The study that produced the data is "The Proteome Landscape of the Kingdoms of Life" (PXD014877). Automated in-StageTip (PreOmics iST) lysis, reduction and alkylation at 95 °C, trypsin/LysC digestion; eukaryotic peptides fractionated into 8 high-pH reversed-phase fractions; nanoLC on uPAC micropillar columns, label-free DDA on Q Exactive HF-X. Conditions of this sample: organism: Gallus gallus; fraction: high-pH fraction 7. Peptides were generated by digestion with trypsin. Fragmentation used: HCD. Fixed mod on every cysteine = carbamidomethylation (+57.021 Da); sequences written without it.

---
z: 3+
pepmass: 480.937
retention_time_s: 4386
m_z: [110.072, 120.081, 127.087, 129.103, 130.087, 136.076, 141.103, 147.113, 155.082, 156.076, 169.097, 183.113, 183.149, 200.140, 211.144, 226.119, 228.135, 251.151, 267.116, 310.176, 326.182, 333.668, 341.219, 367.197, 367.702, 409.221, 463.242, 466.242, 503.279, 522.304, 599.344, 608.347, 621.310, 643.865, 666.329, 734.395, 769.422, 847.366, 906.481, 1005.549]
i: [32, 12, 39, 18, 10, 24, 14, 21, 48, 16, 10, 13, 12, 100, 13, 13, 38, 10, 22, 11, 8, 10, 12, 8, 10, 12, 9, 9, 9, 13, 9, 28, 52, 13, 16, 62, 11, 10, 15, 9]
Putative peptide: GPAPIVHTVLHGDK (high, 90%)
Chemical formula: C65H105N19O18
Bonds covered: 6 of 13
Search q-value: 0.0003
Protein's organism: Gallus gallus
Neutral mass: 1439.789 Da
Order not fixed by the main ion series: G1-P2, P4-I5, T8-D13
Fragment ions: 147.113 y1, 769.422 y7, 906.481 y8, 1005.549 y9, 503.279 y9++, 608.347 y11++, 643.865 y12++, 155.082 b2, 226.119 b3, 129.103 y1-H2O, 130.087 y1-NH3, 599.344 y11-H2O++, 127.087 a2, 110.072 Imm-H